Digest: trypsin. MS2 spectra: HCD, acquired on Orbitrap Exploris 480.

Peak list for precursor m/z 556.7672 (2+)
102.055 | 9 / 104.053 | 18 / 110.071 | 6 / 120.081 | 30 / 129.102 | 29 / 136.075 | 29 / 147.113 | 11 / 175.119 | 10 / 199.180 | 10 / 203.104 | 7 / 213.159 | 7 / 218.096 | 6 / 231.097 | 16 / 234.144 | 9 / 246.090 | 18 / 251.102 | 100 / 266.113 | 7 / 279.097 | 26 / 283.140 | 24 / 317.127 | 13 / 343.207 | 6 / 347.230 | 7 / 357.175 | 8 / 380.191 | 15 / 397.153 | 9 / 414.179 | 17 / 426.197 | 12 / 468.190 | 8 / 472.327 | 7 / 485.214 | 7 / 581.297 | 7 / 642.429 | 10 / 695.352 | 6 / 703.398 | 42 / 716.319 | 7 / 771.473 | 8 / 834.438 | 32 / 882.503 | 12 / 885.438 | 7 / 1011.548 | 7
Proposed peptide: DYMGADIISK
Confidence in the match: near certain
PTMs: none
Chemical formula: C48H77N11O17S
Calculated mass: 1111.5220 Da
Error: -1.9 ppm
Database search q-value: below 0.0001
Source protein: DNA-directed RNA polymerase subunit beta (rpoB, A0A4Q5HJ40)
Residues: 954-963
Organism: Bacteroides intestinalis
Precursor neutral mass: 1111.520 Da
Order not fixed by the main ion series: D1-Y2, G4-I7
Interpreted peaks: immonium M (104.05), y1-H2O+ (129.10), immonium Y (136.08), y1+ (147.11), y2+ (234.14), a2+ (251.10), b2+ (279.10), y3+ (347.23), internal GADI (357.18), y7+ (703.40), y8+ (834.44)